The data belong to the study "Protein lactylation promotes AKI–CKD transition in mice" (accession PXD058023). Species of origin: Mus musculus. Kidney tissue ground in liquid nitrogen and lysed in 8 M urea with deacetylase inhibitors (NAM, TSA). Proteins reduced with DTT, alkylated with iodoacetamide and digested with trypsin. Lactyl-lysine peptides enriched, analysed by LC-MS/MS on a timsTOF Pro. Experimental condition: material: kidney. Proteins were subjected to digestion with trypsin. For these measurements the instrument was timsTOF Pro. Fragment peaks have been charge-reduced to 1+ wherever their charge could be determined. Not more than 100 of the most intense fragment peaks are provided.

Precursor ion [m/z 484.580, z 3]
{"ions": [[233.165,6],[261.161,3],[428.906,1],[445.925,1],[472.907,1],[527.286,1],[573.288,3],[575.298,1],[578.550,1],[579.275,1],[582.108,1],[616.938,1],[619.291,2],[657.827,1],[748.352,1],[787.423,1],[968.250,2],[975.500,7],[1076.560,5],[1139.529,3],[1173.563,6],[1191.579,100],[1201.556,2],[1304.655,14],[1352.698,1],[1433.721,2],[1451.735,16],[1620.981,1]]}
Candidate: FIDTTSK[hydroxyisobutyryl]FGHGR
Conf.: 90%
Modified residues: hydroxyisobutyrylation on K7
Share of listed intensity explained: 86%
Bond coverage: 6 of 11
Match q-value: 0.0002
Source protein: Large ribosomal subunit protein uL3 (Rpl3, P27659)
Protein positions: 367-378
Measured neutral mass: 1450.718 Da
Residues whose order the peaks leave open: T5-S6, F8-R12
Peaks accounted for: 233.165: a2 | 261.161: b2 | 573.288: y5 | 787.423: y6 | 975.500: y8 | 1076.560: y9 | 1173.563: y10-H2O | 1191.579: y10 | 1304.655: y11 | 1451.735: parent